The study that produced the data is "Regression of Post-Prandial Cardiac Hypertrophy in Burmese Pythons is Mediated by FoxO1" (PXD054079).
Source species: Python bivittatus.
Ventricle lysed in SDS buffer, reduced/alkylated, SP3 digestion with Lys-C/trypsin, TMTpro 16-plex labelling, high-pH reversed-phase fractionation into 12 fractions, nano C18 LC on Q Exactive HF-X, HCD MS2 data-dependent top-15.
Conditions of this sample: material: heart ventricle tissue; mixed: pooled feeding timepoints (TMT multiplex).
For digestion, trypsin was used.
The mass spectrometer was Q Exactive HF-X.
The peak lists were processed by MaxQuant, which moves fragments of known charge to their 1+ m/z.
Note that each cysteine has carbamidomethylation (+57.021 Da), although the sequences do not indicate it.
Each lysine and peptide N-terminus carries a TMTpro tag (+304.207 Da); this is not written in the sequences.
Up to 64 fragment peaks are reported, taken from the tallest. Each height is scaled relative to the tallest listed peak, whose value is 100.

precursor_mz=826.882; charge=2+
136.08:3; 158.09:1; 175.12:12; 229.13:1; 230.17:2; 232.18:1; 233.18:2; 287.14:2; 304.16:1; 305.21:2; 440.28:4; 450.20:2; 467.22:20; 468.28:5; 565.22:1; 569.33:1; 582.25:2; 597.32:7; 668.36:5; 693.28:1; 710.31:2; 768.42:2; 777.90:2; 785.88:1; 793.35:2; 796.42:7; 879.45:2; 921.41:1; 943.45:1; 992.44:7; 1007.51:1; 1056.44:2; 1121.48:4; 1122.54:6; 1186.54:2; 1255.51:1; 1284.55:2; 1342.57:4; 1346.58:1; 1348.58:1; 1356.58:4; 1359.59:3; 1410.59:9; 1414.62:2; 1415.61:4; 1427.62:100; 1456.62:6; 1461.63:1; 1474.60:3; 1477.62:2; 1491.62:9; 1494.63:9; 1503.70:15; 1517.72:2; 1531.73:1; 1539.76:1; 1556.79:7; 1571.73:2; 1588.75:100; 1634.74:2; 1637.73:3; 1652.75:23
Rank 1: YEAQM(+15.99)QDYER, confident
Calculated monoisotopic mass: 1651.7473 Da | Cleavages seen: 9 of 9 | Source protein: Prefoldin subunit 6 (PFDN6, A0A9F2RDF5) | Precursor neutral mass: 1651.749 Da | Order not fixed by the main ion series: none
Labelled peaks: 136.08 Y immonium; 158.09 y1-NH3; 175.12 y1; 287.14 y2-NH3; 304.16 y2; 305.21 intact tag; 440.28 a1; 450.20 y3-NH3; 467.22 y3; 468.28 b1; 565.22 y4-NH3; 569.33 a2; 582.25 y4; 597.32 b2; 668.36 b3; 693.28 y5-NH3; 710.31 y5; 768.42 a4; 793.35 y6-CH4SO; 796.42 b4; 879.45 b5-CH4SO; 921.41 y7-CH4SO; 943.45 b5; 992.44 y8-CH4SO; 1007.51 b6-CH4SO; 1056.44 y8; 1121.48 y9-CH4SO; 1122.54 b7-CH4SO; 1186.54 b7; 1652.75 precursor